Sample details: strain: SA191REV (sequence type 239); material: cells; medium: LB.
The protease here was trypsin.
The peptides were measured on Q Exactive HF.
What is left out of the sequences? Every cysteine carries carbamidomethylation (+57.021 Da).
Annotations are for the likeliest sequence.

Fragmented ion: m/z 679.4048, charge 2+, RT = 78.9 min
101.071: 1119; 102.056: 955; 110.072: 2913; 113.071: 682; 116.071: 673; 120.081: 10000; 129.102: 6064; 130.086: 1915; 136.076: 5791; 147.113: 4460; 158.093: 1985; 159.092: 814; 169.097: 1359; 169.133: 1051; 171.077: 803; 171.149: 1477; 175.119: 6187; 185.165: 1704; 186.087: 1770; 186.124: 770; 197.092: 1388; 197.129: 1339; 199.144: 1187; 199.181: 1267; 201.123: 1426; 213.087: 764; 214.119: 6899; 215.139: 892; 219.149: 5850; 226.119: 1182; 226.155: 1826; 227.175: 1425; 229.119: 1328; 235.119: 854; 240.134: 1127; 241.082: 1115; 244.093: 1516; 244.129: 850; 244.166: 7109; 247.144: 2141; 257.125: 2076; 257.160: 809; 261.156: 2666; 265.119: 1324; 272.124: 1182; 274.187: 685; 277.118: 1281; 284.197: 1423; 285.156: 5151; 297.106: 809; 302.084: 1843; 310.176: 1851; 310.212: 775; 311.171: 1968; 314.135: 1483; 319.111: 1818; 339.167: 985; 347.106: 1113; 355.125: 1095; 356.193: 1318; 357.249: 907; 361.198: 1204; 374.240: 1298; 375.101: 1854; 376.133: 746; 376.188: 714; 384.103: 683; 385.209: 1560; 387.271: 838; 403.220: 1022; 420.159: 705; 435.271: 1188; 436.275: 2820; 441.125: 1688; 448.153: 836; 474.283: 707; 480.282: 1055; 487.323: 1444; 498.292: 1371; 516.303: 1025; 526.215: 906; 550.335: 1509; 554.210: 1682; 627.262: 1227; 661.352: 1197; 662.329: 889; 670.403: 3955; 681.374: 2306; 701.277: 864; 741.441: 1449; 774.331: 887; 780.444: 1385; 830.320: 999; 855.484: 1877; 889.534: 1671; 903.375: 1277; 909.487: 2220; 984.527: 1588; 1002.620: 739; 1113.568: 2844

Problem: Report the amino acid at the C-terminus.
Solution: Residue: lysine (K).

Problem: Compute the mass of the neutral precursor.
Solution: A neutral mass of 1356.795 Da follows from (m/z − 1.00728) × 2.

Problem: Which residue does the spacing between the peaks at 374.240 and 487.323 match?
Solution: Observed difference: 113.083. Matching residue: leucine or isoleucine (L/I). Residue mass: 113.084.

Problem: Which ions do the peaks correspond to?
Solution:
- 147.113: y1
- 261.156: y2
- 374.240: y3
- 487.323: y4
- 889.534: y8
- 1002.620: y9
- 214.119: b2
- 285.156: b3
- 356.193: b4
- 129.102: y1-18
- 130.086: y1-17
- 244.129: y2-17
- 197.092: b2-17
- 339.167: b4-17
- 186.124: a2
- 257.160: a3
- 670.403: precursor-18^2
- 257.125: int(NAA)
- 403.220: int(ISTT)

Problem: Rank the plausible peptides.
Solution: {"VNAAISTTLLINK": 0.99}